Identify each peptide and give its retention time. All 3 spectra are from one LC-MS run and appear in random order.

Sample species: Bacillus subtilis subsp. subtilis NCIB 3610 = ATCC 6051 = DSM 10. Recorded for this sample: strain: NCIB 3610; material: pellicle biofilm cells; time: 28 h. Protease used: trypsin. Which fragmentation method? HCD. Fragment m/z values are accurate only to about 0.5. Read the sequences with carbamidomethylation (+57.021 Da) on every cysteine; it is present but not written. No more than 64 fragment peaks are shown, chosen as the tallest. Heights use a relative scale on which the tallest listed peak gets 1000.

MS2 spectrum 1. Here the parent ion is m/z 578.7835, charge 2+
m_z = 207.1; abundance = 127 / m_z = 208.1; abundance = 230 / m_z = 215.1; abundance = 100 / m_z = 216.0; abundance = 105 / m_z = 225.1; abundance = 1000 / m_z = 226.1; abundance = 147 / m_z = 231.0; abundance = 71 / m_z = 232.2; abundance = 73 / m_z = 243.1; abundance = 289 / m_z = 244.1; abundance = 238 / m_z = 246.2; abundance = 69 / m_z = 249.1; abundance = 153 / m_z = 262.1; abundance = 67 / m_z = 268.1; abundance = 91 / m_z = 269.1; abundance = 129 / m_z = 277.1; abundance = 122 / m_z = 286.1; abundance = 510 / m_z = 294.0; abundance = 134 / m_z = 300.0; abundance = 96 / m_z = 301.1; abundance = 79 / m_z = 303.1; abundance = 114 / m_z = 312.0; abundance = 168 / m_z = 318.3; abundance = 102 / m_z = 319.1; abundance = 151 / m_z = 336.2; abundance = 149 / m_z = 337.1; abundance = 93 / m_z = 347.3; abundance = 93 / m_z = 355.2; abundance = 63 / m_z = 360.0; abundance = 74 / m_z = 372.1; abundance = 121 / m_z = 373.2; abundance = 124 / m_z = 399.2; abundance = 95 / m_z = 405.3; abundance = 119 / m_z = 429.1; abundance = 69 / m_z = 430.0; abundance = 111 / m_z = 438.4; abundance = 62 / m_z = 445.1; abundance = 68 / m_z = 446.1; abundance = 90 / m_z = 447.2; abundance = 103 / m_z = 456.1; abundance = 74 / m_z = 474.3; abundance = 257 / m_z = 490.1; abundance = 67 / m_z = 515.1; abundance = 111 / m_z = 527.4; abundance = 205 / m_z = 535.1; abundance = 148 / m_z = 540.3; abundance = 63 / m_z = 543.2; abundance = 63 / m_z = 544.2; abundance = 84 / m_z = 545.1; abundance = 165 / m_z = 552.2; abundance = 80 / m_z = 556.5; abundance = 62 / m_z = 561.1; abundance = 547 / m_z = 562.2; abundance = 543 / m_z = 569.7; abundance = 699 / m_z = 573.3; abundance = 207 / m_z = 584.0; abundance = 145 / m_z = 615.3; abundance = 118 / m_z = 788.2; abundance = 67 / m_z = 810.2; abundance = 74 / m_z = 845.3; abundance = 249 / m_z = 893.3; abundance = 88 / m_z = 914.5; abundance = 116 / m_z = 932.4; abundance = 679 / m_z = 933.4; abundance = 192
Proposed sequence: SHSGNTPETVK, very strong
Peak identities: b(2) (225.1) | prec-H2O(2+) (569.7) | y(9) (932.4) | y(8) (845.3) | y(5) (573.3) | y(9) M+1 (933.4) | b(3) (312.0) | b(6) (584.0) | b(3)-H2O (294.0) | b(2)-H2O (207.1) | y(3) (347.3) | b(9)-H2O (893.3) | b(9)(2+) (456.1) | b(8) (810.2) | y(2) (246.2) | y(7) (788.2)
RT: 15.6 min

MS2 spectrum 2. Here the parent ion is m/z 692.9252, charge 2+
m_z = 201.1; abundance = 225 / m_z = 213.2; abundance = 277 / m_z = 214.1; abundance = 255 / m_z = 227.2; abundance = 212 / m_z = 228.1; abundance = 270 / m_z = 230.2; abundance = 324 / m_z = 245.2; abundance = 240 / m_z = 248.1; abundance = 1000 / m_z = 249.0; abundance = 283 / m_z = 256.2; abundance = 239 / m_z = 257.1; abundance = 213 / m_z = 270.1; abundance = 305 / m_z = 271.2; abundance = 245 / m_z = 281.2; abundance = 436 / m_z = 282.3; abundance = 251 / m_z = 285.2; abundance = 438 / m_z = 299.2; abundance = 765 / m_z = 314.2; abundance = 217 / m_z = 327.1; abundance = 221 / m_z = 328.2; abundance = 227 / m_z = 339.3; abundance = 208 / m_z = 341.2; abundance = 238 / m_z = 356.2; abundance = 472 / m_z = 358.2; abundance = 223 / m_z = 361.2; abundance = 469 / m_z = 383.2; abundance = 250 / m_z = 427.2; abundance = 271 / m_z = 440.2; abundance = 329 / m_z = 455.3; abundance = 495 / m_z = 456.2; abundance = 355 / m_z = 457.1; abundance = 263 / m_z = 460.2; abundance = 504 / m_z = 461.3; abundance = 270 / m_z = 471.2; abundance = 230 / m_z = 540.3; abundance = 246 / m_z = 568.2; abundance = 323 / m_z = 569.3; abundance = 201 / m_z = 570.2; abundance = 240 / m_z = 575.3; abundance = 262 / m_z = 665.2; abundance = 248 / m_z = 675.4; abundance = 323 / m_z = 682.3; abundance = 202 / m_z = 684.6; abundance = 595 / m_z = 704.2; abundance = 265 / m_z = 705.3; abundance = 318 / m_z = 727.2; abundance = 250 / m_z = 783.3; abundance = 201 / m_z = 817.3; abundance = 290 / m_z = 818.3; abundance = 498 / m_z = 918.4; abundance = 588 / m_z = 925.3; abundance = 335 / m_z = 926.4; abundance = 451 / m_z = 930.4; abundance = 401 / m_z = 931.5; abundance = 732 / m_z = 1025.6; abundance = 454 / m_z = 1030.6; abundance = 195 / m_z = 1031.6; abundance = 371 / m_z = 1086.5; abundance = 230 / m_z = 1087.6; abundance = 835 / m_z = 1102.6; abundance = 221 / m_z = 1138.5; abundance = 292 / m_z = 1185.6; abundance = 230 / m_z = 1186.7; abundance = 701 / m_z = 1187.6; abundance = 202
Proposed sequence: KAVGVLIEDVLTK, very strong
Peak identities: y(2) (248.1) | b(3) (299.2) | y(4) (460.2) | b(5) (455.3) | b(4) (356.2) | y(3) (361.2) | b(3)-H2O (281.2) | y(8) (930.4) | b(6) (568.2) | y(7) (817.3) | a(5) (427.2) | y(6) (704.2) | y(5) (575.3) | b(7)(2+) (341.2) | y(10) (1086.5) | y(11) (1185.6) | a(4) (328.2) | b(4)-NH3 (339.3)
RT: 46.6 min

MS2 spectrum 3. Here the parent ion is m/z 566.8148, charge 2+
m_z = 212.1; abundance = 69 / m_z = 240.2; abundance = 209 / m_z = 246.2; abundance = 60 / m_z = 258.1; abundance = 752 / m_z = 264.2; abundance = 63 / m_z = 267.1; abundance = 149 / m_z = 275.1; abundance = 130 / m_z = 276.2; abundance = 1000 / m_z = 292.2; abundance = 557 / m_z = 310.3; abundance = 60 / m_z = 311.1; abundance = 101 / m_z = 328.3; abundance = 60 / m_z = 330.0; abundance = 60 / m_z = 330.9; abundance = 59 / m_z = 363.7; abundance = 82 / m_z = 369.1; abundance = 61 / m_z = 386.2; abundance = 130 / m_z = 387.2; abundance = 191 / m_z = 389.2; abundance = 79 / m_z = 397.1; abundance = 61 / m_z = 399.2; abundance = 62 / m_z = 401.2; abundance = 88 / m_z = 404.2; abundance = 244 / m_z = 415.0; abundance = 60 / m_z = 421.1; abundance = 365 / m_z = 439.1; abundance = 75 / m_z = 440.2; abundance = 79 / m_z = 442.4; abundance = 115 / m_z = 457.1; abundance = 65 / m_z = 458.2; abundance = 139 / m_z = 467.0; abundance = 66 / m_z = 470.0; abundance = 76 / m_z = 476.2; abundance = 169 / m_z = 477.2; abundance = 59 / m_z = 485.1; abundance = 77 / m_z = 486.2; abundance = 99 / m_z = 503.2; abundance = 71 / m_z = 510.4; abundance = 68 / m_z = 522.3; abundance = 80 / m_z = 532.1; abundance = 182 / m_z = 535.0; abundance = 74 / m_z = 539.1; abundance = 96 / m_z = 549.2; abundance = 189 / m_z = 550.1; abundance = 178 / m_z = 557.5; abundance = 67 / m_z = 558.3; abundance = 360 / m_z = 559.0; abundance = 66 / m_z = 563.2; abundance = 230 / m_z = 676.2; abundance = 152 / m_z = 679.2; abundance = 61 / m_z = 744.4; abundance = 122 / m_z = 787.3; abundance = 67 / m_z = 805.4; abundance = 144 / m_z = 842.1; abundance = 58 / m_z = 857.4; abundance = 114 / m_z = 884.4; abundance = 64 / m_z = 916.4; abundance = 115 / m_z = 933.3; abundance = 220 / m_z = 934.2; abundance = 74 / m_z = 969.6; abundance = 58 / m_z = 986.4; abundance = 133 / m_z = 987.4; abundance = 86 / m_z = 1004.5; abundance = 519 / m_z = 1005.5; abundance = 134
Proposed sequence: KAQELSSLEK, very strong
Peak identities: y(2) (276.2) | y(2)-H2O (258.1) | y(9) (1004.5) | y(5) (563.2) | y(8) (933.3) | y(4) (476.2) | y(6) (676.2) | y(7) (805.4) | y(4)-H2O or y(8)-H2O(2+) (458.2) | y(9) M+1 (1005.5) | b(9) (986.4) | b(7) (744.4) | y(8)-NH3 (916.4) | b(8) (857.4) | b(3)-NH3 (311.1) | b(9) M+1 (987.4) | b(4)-NH3 (440.2) | y(3) (389.2) | b(4)-H2O (439.1) | y(8) M+1 (934.2) | y(7)-H2O (787.3) | b(4) (457.1) | b(3) (328.3) | b(3)-H2O (310.3) | y(4) M+1 (477.2)
RT: 21.4 min